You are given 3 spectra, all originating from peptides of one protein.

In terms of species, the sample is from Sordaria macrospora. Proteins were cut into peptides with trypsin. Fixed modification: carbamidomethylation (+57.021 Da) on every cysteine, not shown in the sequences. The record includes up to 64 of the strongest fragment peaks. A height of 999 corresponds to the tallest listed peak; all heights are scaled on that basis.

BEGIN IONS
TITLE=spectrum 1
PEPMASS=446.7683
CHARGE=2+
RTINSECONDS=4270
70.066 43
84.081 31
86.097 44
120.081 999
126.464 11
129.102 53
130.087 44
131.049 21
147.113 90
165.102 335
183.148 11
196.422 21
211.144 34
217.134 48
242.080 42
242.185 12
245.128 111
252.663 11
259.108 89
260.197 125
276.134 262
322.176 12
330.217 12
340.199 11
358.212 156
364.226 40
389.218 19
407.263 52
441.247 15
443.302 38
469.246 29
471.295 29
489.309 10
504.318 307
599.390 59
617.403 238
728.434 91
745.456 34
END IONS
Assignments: 147.113 y1 +K, 260.197 y2 +L, 407.263 y3 +F, 504.318 y4 +P, 252.663 y4^2, 617.403 y5 +L, 745.456 y6 +Q, 276.134 b2 +FQ, 389.218 b3 +L, 129.102 y1-H2O, 130.087 y1-NH3, 242.185 y2-H2O, 728.434 y6-NH3, 259.108 b2-NH3, 469.246 b4-NH3, 183.148 internal LP-CO, 211.144 internal LP, 217.134 internal PF-CO, 245.128 internal PF, 358.212 internal LPF, 471.295 internal LPFL, 70.066 imm(P), 84.081 imm(K-NH3), 86.097 imm(L/I), 120.081 imm(F)
Shortlist:
  FQLPFLK - confident

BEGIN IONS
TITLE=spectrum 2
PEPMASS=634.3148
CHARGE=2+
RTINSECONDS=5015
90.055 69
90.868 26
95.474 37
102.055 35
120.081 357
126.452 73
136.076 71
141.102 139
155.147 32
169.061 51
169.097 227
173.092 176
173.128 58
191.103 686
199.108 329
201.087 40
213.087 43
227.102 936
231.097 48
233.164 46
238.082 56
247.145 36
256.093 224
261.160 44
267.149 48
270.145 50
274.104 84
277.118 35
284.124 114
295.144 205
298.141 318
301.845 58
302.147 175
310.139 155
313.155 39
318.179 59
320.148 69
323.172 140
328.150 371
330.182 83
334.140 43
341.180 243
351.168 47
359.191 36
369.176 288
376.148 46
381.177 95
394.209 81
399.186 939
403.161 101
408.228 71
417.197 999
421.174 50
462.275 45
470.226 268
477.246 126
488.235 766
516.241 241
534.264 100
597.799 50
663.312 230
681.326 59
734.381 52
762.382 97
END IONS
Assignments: 90.055 y1 +A, 191.103 y2 +T, 320.148 y3 +E, 417.197 y4 +P, 488.235 y5 +A, 734.381 y7 +FV, 274.104 b3 +EGS, 534.264 b5 +IF, 681.326 b6 +F, 173.092 y2-H2O, 399.186 y4-H2O, 470.226 y5-H2O, 169.061 b2-H2O, 256.093 b3-H2O, 369.176 b4-H2O, 516.241 b5-H2O, 663.312 b6-H2O, 762.382 b7-H2O, 102.055 a1, 141.102 internal AP-CO, 169.097 internal AP, 199.108 internal PE-CO, 213.087 internal ET-H2O, 227.102 internal PE, 231.097 internal ET, 233.164 internal IF-CO, 247.145 internal FV, 261.160 internal IF, 267.149 internal FF-CO, 295.144 internal FF, 298.141 internal APE, 310.139 internal PET-H2O, 318.179 internal FVA, 328.150 internal PET, 408.228 internal IFF, 120.081 imm(F)
Shortlist:
  EGSIFFVAPETA - confident

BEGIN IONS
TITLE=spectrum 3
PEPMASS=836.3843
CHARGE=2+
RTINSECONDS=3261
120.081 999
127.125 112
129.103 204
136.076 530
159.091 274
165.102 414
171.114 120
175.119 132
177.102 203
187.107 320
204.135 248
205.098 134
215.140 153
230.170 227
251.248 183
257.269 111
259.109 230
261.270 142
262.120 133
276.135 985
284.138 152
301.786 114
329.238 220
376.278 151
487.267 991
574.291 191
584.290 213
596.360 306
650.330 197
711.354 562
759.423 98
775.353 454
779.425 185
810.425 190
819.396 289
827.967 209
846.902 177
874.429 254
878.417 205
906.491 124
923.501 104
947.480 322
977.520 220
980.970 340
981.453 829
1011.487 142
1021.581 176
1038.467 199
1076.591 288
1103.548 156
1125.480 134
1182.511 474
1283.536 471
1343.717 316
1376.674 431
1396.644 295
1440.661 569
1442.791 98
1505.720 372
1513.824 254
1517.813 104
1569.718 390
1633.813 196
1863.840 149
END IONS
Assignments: 204.135 y2 +GK, 487.267 y4 +PW, 650.330 y5 +Y, 878.417 y7 +NN, 1125.480 y9 +SC, 1182.511 y10 +G, 1283.536 y11 +T, 1396.644 y12 +L, 276.135 b2 +FQ, 129.103 y1-H2O, 187.107 y2-NH3, 259.109 b2-NH3, 120.081 imm(F), 136.076 imm(Y), 159.091 imm(W)
Shortlist:
  FQLTGSCNNYPWGK - confident

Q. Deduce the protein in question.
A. Mannose-6-phosphate isomerase (SMACR_09165, A0A8S8ZWY9).

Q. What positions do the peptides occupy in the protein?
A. FQLTGSCNNYPWGK (10-23), FQLPFLK (162-168), EGSIFFVAPETA (382-393).

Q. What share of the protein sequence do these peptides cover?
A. 33 out of 409 residues (8%).